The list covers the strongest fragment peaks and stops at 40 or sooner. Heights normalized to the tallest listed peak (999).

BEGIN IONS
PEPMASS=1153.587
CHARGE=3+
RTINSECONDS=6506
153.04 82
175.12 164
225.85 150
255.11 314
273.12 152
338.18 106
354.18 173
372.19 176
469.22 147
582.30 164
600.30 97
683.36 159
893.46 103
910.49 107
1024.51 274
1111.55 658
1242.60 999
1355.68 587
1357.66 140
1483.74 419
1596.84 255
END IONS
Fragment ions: 175.12 is y1 +R, 338.18 is y2 +Y, 469.22 is y3 +M, 582.30 is y4 +L, 683.36 is y5 +T, 910.49 is y7 +NL, 1024.51 is y8 +N, 1111.55 is y9 +S, 1242.60 is y10 +M, 1355.68 is y11 +L, 1483.74 is y12 +Q, 1596.84 is y13 +L, 273.12 is b3 +NGT, 372.19 is b4 +V, 600.30 is b6 +LD, 893.46 is y7-NH3, 255.11 is b3-H2O, 354.18 is b4-H2O
Call: NGTVLDLGSFGDKVETTQLQLMSNNLTLMYR
Estimated probability: 0.99
Modifications: none | Chemical formula: C149H244N40O50S2 | Monoisotopic mass: 3457.7221 Da | Backbone bonds with an ion: 15 of 30 | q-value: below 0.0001 | Source protein: Polyphenol oxidase B, chloroplastic (Q08304) | Residues: 265-295 | Species: Solanum lycopersicum | Precursor neutral mass: 3457.739 Da | Residues the ladder does not order: N1-T3, L5-D6, L7-Q18, N25-L26

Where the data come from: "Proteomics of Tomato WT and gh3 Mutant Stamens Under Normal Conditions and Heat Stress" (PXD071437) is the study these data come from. The sample was sourced from Solanum lycopersicum. Sample details: strain: Micro-Tom; material: stamens from 10 mm floral buds. The digesting enzyme was trypsin. MS used: Q Exactive.